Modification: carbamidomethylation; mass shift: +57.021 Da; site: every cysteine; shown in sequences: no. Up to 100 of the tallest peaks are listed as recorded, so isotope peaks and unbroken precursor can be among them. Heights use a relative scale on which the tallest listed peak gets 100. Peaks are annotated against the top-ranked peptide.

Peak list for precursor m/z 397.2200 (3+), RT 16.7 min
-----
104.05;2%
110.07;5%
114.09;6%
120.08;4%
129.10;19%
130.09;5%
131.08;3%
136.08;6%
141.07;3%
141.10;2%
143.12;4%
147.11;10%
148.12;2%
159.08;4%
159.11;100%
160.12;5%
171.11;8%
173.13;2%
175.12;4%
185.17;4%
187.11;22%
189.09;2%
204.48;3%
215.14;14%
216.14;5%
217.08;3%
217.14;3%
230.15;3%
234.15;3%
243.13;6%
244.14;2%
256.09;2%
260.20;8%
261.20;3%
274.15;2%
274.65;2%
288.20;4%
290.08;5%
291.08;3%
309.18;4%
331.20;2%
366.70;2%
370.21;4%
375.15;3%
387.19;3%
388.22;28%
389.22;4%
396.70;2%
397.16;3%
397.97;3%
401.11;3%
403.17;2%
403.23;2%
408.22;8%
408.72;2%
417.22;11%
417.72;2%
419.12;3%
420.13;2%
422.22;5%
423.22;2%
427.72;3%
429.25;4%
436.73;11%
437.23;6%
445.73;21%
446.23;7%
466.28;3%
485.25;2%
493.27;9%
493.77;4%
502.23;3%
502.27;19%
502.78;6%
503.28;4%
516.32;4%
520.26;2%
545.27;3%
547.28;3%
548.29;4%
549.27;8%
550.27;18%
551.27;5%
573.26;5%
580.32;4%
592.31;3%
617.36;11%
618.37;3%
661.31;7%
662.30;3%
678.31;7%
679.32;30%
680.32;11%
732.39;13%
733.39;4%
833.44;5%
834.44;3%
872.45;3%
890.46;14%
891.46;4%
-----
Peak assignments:
147.11,y1
234.15,y2
388.22,y4
516.32,y5
617.36,y6
309.18,y6^2
732.39,y7
366.70,y7^2
833.44,y8
417.22,y8^2
890.46,y9
445.73,y9^2
502.27,y10^2
187.11,b2
129.10,y1-H2O
130.09,y1-NH3
370.21,y4-H2O
408.22,y8-H2O^2
872.45,y9-H2O
436.73,y9-H2O^2
493.27,y10-H2O^2
159.11,a2
131.08,internal-GT-CO
141.07,internal-GT-H2O
143.12,internal-LG-CO
159.08,internal-GT
171.11,internal-LG
189.09,internal-TD-CO
217.08,internal-TD
230.15,internal-TK
375.15,internal-GTDT
387.19,internal-LGTD
148.12,y1+i
160.12,a2+i
389.22,y4+i
408.72,y8-H2O^2+i
417.72,y8^2+i
437.23,y9-H2O^2+i
446.23,y9^2+i
493.77,y10-H2O^2+i
502.78,y10^2+i
503.28,y10^2+2i
618.37,y6+i
733.39,y7+i
834.44,y8+i
891.46,y9+i
Likeliest peptide: SVLGTDTKPGSK
Estimated probability: 99%
Lower-ranked matches: n/a
Chemical formula: C50H88N14O19
Calculated mass: 1188.6350 Da
Mass error: +2.6 ppm
Explained intensity: 62%
Bonds covered: 9 of 11
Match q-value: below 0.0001
From protein: Lysine-specific demethylase 3B (KDM3B, Q7LBC6)
Position in protein: 573-584
Species: Homo sapiens
Residues the ladder does not order: S1-V2, P9-G10

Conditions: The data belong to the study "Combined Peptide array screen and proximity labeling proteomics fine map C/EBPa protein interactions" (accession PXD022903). Source organism: Homo sapiens. Sample details: strain: NB4; material: cells; extract: neutravidin pulldown of biotinylated proteins; method: BioID, label-free DDA, Q Exactive HF-X. Protease used: trypsin. Spectra were acquired by HCD fragmentation.